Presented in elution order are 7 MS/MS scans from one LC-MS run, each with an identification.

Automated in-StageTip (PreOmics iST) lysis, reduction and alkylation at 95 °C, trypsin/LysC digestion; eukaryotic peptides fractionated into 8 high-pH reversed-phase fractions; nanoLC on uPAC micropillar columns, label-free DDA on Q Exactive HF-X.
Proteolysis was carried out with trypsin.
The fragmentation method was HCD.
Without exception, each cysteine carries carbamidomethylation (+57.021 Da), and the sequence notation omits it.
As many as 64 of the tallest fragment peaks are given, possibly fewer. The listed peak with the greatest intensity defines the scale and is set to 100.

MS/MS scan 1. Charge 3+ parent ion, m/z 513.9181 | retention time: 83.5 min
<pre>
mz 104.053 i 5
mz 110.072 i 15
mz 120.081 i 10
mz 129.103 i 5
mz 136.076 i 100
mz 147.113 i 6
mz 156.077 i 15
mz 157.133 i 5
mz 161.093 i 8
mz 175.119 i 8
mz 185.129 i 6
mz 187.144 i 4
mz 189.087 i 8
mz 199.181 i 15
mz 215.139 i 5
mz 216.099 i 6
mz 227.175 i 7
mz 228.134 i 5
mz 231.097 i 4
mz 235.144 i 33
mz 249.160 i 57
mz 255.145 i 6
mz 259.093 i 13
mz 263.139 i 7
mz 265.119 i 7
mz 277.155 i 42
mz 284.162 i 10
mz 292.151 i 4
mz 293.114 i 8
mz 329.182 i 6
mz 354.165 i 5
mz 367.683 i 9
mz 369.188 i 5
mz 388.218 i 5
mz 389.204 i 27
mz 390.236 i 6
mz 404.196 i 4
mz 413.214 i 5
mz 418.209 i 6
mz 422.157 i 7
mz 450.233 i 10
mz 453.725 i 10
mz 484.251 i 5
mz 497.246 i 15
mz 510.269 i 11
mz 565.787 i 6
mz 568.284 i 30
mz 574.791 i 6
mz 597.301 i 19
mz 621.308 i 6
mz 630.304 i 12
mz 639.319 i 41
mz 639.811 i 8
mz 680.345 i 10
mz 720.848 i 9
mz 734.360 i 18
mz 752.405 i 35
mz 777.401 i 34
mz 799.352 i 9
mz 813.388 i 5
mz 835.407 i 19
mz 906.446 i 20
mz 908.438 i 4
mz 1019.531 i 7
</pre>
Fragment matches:
| m/z | ion |
|---|---|
| 175.119 | y_1 +R |
| 450.233 | y_4 +SST |
| 597.301 | y_5 +F |
| 734.360 | y_6 +H |
| 367.683 | y_6^2+ |
| 835.407 | y_7 +T |
| 418.209 | y_7^2+ |
| 906.446 | y_8 +A |
| 453.725 | y_8^2+ |
| 1019.531 | y_9 +I |
| 510.269 | y_9^2+ |
| 574.791 | y_10^2+ +E |
| 639.319 | y_11^2+ +E |
| 720.848 | y_12^2+ +Y |
| 263.139 | b_2 +VY |
| 565.787 | y_10-H2O^2+ |
| 630.304 | y_11-H2O^2+ |
| 235.144 | a_2 |
| 157.133 | int(IA-CO) |
| 161.093 | int(ST-CO) |
| 185.129 | int(IA) |
| 189.087 | int(ST) |
| 231.097 | int(EE-CO) |
| 259.093 | int(EE) |
| 265.119 | int(YE-CO) |
| 293.114 | int(YE) |
| 422.157 | int(YEE) |
| 110.072 | imm. H |
| 120.081 | imm. F |
| 136.076 | imm. Y |
Peptide: VYEEIATHFSSTR (99%)
PTMs: none | Cleavages seen: 10 of 12 | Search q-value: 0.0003 | Protein's organism: Gallus gallus

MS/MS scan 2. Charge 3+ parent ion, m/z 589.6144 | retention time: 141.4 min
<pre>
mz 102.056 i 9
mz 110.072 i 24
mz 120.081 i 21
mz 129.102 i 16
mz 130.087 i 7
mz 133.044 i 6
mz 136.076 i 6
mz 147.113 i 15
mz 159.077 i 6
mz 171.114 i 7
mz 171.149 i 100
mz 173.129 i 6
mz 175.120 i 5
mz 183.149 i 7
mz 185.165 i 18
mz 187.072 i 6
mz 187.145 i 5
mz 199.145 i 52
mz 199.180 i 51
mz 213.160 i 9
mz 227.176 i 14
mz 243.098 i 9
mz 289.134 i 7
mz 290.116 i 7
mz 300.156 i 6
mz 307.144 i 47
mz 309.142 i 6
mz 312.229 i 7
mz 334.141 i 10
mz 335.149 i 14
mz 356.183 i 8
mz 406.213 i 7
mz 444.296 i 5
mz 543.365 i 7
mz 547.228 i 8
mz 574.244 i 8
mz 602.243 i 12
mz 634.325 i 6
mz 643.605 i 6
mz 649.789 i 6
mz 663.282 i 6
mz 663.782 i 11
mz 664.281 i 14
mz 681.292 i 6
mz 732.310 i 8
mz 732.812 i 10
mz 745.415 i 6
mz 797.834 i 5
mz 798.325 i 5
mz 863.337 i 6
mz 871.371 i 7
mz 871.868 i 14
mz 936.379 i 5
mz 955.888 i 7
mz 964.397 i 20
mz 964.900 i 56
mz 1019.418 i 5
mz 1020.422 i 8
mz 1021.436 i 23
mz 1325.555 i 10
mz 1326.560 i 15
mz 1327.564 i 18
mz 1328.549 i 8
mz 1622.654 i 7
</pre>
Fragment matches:
| m/z | ion |
|---|---|
| 175.120 | y_1 +R |
| 335.149 | y_2 +C |
| 547.228 | y_4 +PD |
| 863.337 | y_7 +CGV |
| 649.789 | y_11^2+ |
| 243.098 | b_2 +(+42.01)-AE |
| 356.183 | b_3 +L |
| 102.056 | imm. E |
| 110.072 | imm. H |
| 133.044 | imm. C(cam) |
Peptide: (+42.01)-AELLLGQHCGVPDCR (90%)
PTMs: acetylation on the N-terminus | Cleavages seen: 7 of 14 | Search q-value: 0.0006 | Protein's organism: Gallus gallus

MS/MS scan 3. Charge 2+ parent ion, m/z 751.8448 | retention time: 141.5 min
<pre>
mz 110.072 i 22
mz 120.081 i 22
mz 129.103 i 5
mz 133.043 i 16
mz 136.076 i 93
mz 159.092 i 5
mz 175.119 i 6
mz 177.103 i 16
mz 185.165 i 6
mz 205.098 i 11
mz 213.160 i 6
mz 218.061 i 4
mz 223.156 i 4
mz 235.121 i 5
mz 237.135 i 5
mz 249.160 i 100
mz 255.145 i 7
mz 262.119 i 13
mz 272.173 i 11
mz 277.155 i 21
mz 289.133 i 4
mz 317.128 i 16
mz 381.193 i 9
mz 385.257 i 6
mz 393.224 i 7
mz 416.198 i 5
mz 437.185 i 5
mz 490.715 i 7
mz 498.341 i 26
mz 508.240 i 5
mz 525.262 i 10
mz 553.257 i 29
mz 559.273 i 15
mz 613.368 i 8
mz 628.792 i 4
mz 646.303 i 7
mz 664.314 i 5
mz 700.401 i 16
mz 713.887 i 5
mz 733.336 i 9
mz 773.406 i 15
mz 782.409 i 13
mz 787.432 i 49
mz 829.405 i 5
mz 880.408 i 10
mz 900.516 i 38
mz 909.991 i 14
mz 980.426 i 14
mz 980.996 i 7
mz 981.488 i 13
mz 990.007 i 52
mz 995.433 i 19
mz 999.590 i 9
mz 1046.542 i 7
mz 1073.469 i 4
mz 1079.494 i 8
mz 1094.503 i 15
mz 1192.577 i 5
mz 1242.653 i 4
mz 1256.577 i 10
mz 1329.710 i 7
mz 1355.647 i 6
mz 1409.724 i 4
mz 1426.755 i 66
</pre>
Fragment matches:
| m/z | ion |
|---|---|
| 559.273 | y_5 |
| 646.303 | y_6 +S |
| 733.336 | y_7 +S |
| 880.408 | y_8 +F |
| 995.433 | y_9 +D |
| 1094.503 | y_10 +V |
| 205.098 | b_2 +GF |
| 262.119 | b_3 +G |
| 129.103 | y_1-H2O |
| 177.103 | a_2 |
| 120.081 | imm. F |
Peptide: GFGFVDFSSPEDAK (90%)
PTMs: none | Cleavages seen: 8 of 13 | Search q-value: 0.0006 | Protein's organism: Gallus gallus
Probably mixed in: YICGVVHPSNEVLSSDILPR, charge 3, m/z 752.39; its peaks: y_1 175.119, y_2 272.173, b_2 277.155, y_3 385.257, b_3 437.185, y_4 498.341, y_5 613.368, y_6 700.401, y_7 787.432, b_7 829.405, y_8 900.516, y_9 999.590, b_11 1256.577, y_12 1329.710, b_12 1355.647, y_13 1426.755

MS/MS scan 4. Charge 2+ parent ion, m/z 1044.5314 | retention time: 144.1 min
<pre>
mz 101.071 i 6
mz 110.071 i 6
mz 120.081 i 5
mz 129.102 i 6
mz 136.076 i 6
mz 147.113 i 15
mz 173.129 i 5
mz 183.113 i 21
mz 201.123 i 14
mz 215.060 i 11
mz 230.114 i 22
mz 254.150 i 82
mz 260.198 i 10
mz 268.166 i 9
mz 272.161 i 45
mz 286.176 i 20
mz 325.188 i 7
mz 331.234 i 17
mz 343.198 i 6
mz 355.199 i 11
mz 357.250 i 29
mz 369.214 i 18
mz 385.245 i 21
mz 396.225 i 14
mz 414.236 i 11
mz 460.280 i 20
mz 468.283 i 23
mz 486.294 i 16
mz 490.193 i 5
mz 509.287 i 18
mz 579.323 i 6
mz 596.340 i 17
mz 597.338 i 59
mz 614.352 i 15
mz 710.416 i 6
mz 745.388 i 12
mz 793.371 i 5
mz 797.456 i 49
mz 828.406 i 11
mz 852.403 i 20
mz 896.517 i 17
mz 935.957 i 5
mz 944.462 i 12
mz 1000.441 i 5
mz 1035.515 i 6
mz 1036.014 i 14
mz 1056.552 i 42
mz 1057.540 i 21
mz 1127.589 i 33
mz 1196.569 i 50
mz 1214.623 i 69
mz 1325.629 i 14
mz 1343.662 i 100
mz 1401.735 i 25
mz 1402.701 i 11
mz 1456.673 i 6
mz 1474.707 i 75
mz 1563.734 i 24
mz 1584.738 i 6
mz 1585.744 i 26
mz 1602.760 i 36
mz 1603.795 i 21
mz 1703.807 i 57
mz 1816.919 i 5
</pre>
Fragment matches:
| m/z | ion |
|---|---|
| 147.113 | y_1 +K |
| 260.198 | y_2 +L |
| 331.234 | y_3 +A |
| 460.280 | y_4 +E |
| 597.338 | y_5 +H |
| 710.416 | y_6 +I |
| 797.456 | y_7 +S |
| 896.517 | y_8 +V |
| 1056.552 | y_9 +C |
| 1127.589 | y_10 +A |
| 1214.623 | y_11 +S |
| 1343.662 | y_12 +E |
| 1474.707 | y_13 +M |
| 1602.760 | y_14 +Q |
| 1703.807 | y_15 +T |
| 852.403 | y_15^2+ |
| 1816.919 | y_16 +L |
| 944.462 | y_17^2+ +A |
| 201.123 | b_2 +VT |
| 272.161 | b_3 +A |
| 385.245 | b_4 +L |
| 486.294 | b_5 +T |
| 614.352 | b_6 +Q |
| 745.388 | b_7 +M |
| 129.102 | y_1-H2O |
| 579.323 | y_5-H2O |
| 1584.738 | y_14-H2O |
| 1585.744 | y_14-NH3 |
| 793.371 | y_14-NH3^2+ |
| 935.957 | y_17-NH3^2+ |
| 183.113 | b_2-H2O |
| 254.150 | b_3-H2O |
| 468.283 | b_5-H2O |
| 596.340 | b_6-H2O |
| 173.129 | a_2 |
| 357.250 | a_4 |
| 1035.515 | precursor-H2O^2+ |
| 1036.014 | precursor-NH3^2+ |
| 230.114 | int(TQ) |
| 268.166 | int(TAL-H2O) |
| 286.176 | int(TAL) |
| 325.188 | int(LTQ-H2O) |
| 343.198 | int(LTQ) |
| 414.236 | int(ALTQ) |
| 490.193 | int(TQME) |
| 101.071 | imm. Q |
| 110.071 | imm. H |
Peptide: VTALTQMESACVSIHEALK (99%)
PTMs: only the fixed ones | Cleavages seen: 17 of 18 | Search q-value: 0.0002

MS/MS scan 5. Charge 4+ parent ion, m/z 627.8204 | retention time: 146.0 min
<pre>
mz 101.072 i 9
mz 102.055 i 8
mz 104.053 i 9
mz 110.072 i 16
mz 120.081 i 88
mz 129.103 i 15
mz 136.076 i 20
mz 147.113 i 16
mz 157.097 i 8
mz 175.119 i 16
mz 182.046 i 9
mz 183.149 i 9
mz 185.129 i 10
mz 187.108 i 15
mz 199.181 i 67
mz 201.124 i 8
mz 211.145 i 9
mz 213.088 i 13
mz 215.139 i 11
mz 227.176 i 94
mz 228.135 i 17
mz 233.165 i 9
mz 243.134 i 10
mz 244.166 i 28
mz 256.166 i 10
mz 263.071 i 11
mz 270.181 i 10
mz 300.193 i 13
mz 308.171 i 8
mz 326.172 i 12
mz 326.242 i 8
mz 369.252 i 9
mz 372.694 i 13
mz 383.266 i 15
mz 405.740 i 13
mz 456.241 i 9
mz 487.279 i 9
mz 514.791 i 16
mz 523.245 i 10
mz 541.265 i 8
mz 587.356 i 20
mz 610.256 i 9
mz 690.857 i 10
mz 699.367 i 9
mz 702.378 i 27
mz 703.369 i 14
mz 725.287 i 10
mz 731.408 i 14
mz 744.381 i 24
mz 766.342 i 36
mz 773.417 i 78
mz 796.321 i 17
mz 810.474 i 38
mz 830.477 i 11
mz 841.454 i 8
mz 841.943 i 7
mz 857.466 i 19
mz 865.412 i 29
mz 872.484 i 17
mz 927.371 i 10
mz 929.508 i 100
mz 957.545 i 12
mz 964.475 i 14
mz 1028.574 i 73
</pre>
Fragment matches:
| m/z | ion |
|---|---|
| 147.113 | y_1 +K |
| 766.342 | y_7 |
| 865.412 | y_8 +V |
| 964.475 | y_9 +V |
| 487.279 | b_4 |
| 308.171 | b_5^2+ +Q |
| 744.381 | b_6 +E |
| 372.694 | b_6^2+ |
| 857.466 | b_7 +L |
| 699.367 | b_12^2+ |
| 129.103 | y_1-H2O |
| 690.857 | b_12-NH3^2+ |
| 256.166 | int(VVG) |
| 326.172 | int(PLD) |
| 541.265 | int(PLDNT) |
| 101.072 | imm. Q |
| 102.055 | imm. E |
| 110.072 | imm. H |
| 120.081 | imm. F |
Peptide: HHVIQELPLDNTFVVGCDSLSK (90%)
PTMs: only the fixed ones | Cleavages seen: 9 of 21 | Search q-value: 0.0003
Probably mixed in: LLVGVADGELLR, charge 2, m/z 627.87; its peaks: y_1 175.119, b_2 227.176, b_3 326.242, b_4 383.266, y_5 587.356, y_6 702.378, y_7 773.417, y_8 872.484, y_9 929.508, y_10 1028.574

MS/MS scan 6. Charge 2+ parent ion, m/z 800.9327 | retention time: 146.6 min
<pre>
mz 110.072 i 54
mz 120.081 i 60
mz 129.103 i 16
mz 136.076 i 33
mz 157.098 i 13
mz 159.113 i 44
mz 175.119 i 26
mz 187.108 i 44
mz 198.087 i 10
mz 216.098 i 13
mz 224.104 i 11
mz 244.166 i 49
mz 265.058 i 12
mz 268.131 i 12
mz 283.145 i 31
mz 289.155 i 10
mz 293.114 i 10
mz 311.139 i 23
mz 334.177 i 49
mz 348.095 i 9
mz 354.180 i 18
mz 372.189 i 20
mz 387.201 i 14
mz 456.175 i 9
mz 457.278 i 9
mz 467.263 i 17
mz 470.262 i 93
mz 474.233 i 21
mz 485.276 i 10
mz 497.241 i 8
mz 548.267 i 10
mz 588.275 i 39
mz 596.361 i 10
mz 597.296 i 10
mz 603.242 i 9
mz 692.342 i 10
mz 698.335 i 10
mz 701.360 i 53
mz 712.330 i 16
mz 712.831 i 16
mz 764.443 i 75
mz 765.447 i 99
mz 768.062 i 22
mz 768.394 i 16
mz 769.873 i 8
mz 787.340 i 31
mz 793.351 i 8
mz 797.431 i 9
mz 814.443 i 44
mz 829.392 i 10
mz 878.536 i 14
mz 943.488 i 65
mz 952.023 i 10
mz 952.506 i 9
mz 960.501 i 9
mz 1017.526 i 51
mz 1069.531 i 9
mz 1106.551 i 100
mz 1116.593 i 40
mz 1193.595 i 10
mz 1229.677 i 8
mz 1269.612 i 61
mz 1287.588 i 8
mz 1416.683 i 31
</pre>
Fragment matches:
| m/z | ion |
|---|---|
| 244.166 | y_2 +PK |
| 470.262 | y_4 +PE |
| 797.431 | y_7 +DLV |
| 960.501 | y_8 +Y |
| 1017.526 | y_9 +G |
| 1116.593 | y_10 +V |
| 1229.677 | y_11 +L |
| 157.098 | b_2 +GV |
| 372.189 | b_4 +NT |
| 485.276 | b_5 +L |
| 943.488 | y_8-NH3 |
| 354.180 | b_4-H2O |
| 467.263 | b_5-H2O |
| 129.103 | a_2 |
| 457.278 | a_5 |
| 136.076 | imm. Y |
Peptide: GVNTLVGYDLVPEPK (99%)
PTMs: none | Cleavages seen: 8 of 14 | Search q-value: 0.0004 | Protein's organism: Gallus gallus

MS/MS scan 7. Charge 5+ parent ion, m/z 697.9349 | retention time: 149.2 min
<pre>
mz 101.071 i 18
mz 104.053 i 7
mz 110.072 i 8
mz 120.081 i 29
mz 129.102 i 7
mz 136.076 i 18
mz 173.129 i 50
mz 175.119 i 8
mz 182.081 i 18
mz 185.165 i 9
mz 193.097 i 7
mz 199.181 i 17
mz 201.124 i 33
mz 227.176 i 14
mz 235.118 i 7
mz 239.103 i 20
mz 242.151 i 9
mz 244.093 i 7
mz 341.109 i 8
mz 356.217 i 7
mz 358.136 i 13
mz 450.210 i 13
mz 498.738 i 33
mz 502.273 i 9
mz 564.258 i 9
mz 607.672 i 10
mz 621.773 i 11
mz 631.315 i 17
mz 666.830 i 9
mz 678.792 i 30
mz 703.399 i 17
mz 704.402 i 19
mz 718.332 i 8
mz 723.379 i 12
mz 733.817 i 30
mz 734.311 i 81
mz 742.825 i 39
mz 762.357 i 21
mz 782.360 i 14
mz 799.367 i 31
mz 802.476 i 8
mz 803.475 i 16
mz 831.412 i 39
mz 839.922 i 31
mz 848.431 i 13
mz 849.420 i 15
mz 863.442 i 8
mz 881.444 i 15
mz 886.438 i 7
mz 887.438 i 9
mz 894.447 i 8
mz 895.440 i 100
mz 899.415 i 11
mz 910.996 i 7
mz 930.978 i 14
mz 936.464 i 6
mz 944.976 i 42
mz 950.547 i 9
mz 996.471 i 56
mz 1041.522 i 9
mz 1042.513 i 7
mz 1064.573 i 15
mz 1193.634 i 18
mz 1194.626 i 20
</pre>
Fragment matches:
| m/z | ion |
|---|---|
| 175.119 | y_1 +R |
| 502.273 | y_4 +AQQ |
| 631.315 | y_5 +E |
| 762.357 | y_6 +M |
| 899.415 | y_7 +H |
| 450.210 | y_7^2+ |
| 996.471 | y_8 +P |
| 498.738 | y_8^2+ |
| 564.258 | y_9^2+ +M |
| 621.773 | y_10^2+ +D |
| 678.792 | y_11^2+ +N |
| 742.825 | y_12^2+ +Q |
| 799.367 | y_13^2+ +I |
| 227.176 | b_2 +II |
| 356.217 | b_3 +E |
| 894.447 | b_7 |
| 1041.522 | b_8 +F |
| 666.830 | b_11^2+ +PHG |
| 723.379 | b_12^2+ +I |
| 831.412 | b_14^2+ +TD |
| 895.440 | b_15^2+ +Q |
| 944.976 | b_16^2+ +V |
| 733.817 | y_12-H2O^2+ |
| 734.311 | y_12-NH3^2+ |
| 886.438 | b_15-H2O^2+ |
| 936.464 | b_16-NH3^2+ |
| 199.181 | a_2 |
| 235.118 | int(PH) |
| 242.151 | int(IQ) |
| 244.093 | int(DQ) |
| 358.136 | int(QND) |
| 101.071 | imm. Q |
| 104.053 | imm. M |
| 110.072 | imm. H |
| 120.081 | imm. F |
Peptide: IIELCHQFPHGITDQVIQNDMPHMEAQQR (99%)
PTMs: only the fixed ones | Cleavages seen: 19 of 28 | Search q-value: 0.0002 | Protein's organism: Gallus gallus